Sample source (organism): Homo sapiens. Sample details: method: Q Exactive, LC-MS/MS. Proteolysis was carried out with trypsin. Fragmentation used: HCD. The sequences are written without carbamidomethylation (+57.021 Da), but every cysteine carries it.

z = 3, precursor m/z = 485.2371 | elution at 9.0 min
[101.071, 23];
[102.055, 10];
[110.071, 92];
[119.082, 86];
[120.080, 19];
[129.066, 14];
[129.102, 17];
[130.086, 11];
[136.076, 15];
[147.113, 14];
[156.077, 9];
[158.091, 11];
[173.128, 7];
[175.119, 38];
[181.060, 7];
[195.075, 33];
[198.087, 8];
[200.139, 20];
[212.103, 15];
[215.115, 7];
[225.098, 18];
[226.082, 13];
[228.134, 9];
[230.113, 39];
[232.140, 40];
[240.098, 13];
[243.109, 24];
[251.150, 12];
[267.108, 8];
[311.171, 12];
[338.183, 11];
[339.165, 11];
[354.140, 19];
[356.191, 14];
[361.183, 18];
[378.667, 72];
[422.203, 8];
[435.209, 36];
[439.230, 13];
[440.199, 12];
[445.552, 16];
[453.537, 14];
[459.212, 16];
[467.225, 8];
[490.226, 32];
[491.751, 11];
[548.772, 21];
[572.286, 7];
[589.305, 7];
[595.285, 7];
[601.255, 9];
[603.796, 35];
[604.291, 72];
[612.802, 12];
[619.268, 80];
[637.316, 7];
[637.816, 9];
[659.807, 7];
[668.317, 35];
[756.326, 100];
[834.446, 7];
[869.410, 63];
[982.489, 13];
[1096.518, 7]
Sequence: TQQNILHEEEGR
Match probability: 99%
Modified residues: none | Precursor mass error: -4.3 ppm | Bonds covered: 10 of 11 | Source protein: Transmembrane protein 220 (TMEM220, Q6QAJ8) | Position in protein: 85-96 | Taxon: Homo sapiens
Peak labels:
101.07 immonium Q
102.06 immonium E
110.07 immonium H
158.09 y1-NH3
175.12 y1
200.14 internal-NI-CO
212.10 b2-H2O
215.12 y2-NH3
228.13 internal-NI
230.11 b2
232.14 y2
243.11 internal-QN
251.15 internal-LH
267.11 internal-HE
356.19 internal-QNI
361.18 y3
378.67 y6^2
435.21 y7^2
490.23 y4
491.75 y8^2
548.77 y9^2
601.26 y5-H2O
603.80 y10-H2O^2
604.29 y10-NH3^2
612.80 y10^2
619.27 y5
668.32 y11-NH3^2
756.33 y6
869.41 y7
982.49 y8